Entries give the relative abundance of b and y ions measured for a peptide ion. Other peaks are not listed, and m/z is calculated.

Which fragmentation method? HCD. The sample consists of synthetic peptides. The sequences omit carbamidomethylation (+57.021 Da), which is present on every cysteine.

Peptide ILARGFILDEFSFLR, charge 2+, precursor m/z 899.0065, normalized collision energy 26
175.119,34% "y1"
227.175,7% "b2"
435.271,3% "y3"
454.314,21% "b4"
522.303,3% "y4"
669.372,25% "y5"
771.488,4% "b7"
785.922,3% "y13^2"
798.414,100% "y6"
811.951,3% "b14^2"
884.572,10% "b8"
913.441,10% "y7"
999.599,92% "b9"
1026.526,7% "y8"
1128.641,20% "b10"
1139.609,4% "y9"
1286.678,3% "y10"
1343.699,17% "y11"
1362.742,3% "b12"
1509.810,8% "b13"
1622.894,7% "b14"

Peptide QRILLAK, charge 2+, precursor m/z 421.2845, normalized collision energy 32
147.113,81% "y1"
218.150,49% "y2"
256.171,9% "b4^2"
285.167,13% "b2"
312.713,4% "b5^2"
331.234,9% "y3"
398.251,19% "b3"
444.318,3% "y4"
511.335,78% "b4"
557.402,4% "y5"
624.419,100% "b5"
695.456,69% "b6"

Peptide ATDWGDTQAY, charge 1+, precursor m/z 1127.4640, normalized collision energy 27
173.092,6% "b2"
182.081,16% "y1"
253.118,4% "y2"
288.119,43% "b3"
381.177,25% "y3"
474.198,33% "b4"
482.225,23% "y4"
531.220,62% "b5"
597.251,8% "y5"
646.247,88% "b6"
654.273,14% "y6"
747.294,100% "b7"
840.352,42% "y7"
875.353,88% "b8"
946.390,93% "b9"
955.379,4% "y8"

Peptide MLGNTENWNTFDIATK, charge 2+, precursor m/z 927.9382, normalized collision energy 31
147.113,28% "y1"
245.132,47% "b2"
248.160,49% "y2"
302.153,17% "b3"
319.198,100% "y3"
416.196,8% "b4"
432.282,40% "y4"
517.244,16% "b5"
547.309,39% "y5"
694.377,38% "y6"
760.329,7% "b7"
795.425,47% "y7"
909.468,100% "y8"
1095.547,57% "y9"
1209.590,63% "y10"
1338.632,38% "y11"
1439.680,28% "y12"
1610.745,18% "y14"

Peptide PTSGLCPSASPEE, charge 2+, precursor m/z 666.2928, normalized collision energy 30
148.060,24% "y1"
199.108,15% "b2"
277.103,5% "y2"
343.161,13% "b4"
374.156,100% "y3"
456.245,12% "b5"
461.188,21% "y4"
616.276,27% "b6"
716.310,33% "y7"
871.398,7% "b9"
958.430,24% "b10"
1184.525,4% "b12"

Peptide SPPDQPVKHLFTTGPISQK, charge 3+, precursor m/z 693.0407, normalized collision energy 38
147.113,39% "y1"
185.092,100% "b2"
275.171,21% "y2"
282.145,6% "b3"
362.203,94% "y3"
397.172,3% "b4"
525.230,12% "b5"
572.340,42% "y5"
614.838,12% "y11^2"
629.362,48% "y6"
730.409,36% "y7"
776.946,18% "y14^2"
831.457,45% "y8"
898.489,9% "y16^2"
947.015,24% "y17^2"
978.525,61% "y9"
1091.609,30% "y10"
1228.668,33% "y11"
1356.763,6% "y12"
1552.885,3% "y14"

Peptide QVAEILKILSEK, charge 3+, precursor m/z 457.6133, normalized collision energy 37
147.113,67% "y1"
228.134,6% "b2"
276.155,24% "y2"
299.171,2% "b3"
359.229,17% "y6^2"
363.187,100% "y3"
415.771,13% "y7^2"
428.214,4% "b4"
472.313,17% "y8^2"
476.271,94% "y4"
536.834,9% "y9^2"
572.353,30% "y10^2"
589.356,100% "y5"
717.451,85% "y6"
830.535,54% "y7"
943.619,17% "y8"
1072.661,4% "y9"

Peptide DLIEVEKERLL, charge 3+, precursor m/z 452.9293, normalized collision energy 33
132.102,36% "y1"
229.118,46% "b2"
245.186,8% "y2"
329.716,8% "y5^2"
342.202,9% "b3"
394.237,10% "y6^2"
401.287,12% "y3"
443.771,54% "y7^2"
471.245,4% "b4"
508.293,73% "y8^2"
530.330,28% "y4"
564.835,100% "y9^2"
621.377,4% "y10^2"
658.425,34% "y5"
787.467,47% "y6"
886.536,42% "y7"
1015.578,10% "y8"

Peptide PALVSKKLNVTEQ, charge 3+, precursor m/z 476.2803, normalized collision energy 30
147.076,100% "y1"
169.097,77% "b2"
276.119,6% "y2"
282.181,61% "b3"
362.739,2% "b7^2"
377.167,3% "y3"
381.250,18% "b4"
419.281,4% "b8^2"
468.282,8% "b5"
523.796,3% "y9^2"
525.837,13% "b10^2"
573.330,4% "y10^2"
576.361,17% "b11^2"
596.377,2% "b6"
629.872,4% "y11^2"
640.882,26% "b12^2"
665.390,5% "y12^2"
724.472,2% "b7"
837.556,1% "b8"
951.599,2% "b9"
1046.584,2% "y9"

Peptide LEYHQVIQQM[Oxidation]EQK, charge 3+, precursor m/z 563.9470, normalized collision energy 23
147.113,12% "y1"
243.134,32% "b2"
275.171,7% "y2"
336.161,6% "b5^2"
340.158,6% "y5^2"
385.695,40% "b6^2"
404.187,23% "y6^2"
406.197,1% "b3"
442.237,35% "b7^2"
460.729,19% "y7^2"
506.267,27% "b8^2"
510.263,2% "y8^2"
543.256,5% "b4"
551.249,23% "y4"
570.296,9% "b9^2"
574.292,3% "y9^2"
642.822,5% "y10^2"
643.814,8% "b10^2"
671.315,11% "b5"
679.308,58% "y5"
708.335,6% "b11^2"
724.354,100% "y11^2"
770.383,91% "b6"
772.364,13% "b12^2"
788.875,38% "y12^2"
807.367,98% "y6"
883.467,38% "b7"
920.451,18% "y7"
1011.526,7% "b8"
1019.519,3% "y8"
1139.584,2% "b9"
1147.578,2% "y9"
1415.662,1% "b11"

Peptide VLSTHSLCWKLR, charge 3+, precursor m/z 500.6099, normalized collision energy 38
175.119,61% "y1"
213.160,14% "b2"
288.203,15% "y2"
416.298,15% "y3"
481.766,9% "y7^2"
550.295,48% "y8^2"
600.819,9% "y9^2"
602.377,24% "y4"
644.335,16% "y10^2"
700.877,9% "y11^2"
762.408,36% "y5"
875.492,38% "y6"
962.524,100% "y7"
1099.583,13% "y8"

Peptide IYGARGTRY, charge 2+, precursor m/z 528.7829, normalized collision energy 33
182.081,38% "y1"
277.155,46% "b2"
326.680,12% "y5^2"
334.176,27% "b3"
338.182,8% "y2"
362.198,12% "y6^2"
390.709,46% "y7^2"
438.246,100% "b8^2"
439.230,19% "y3"
472.241,46% "y8^2"
496.251,65% "y4"
561.314,19% "b5"
719.383,15% "b7"
780.411,15% "y7"

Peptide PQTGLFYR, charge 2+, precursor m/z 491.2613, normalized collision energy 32
175.119,18% "y1"
226.119,32% "b2"
338.182,5% "y2"
485.251,18% "y3"
598.335,4% "y4"
655.356,28% "y5"
756.404,100% "y6"
884.462,57% "y7"

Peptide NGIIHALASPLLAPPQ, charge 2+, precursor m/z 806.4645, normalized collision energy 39
147.076,32% "y1"
172.072,2% "b2"
244.129,81% "y2"
285.156,12% "b3"
341.182,100% "y3"
398.240,3% "b4"
412.219,3% "y4"
487.775,1% "b10^2"
535.299,12% "b5"
606.336,21% "b6"
719.420,11% "b7"
790.457,10% "b8"
877.489,8% "b9"
1087.626,4% "b11"
1200.710,2% "b12"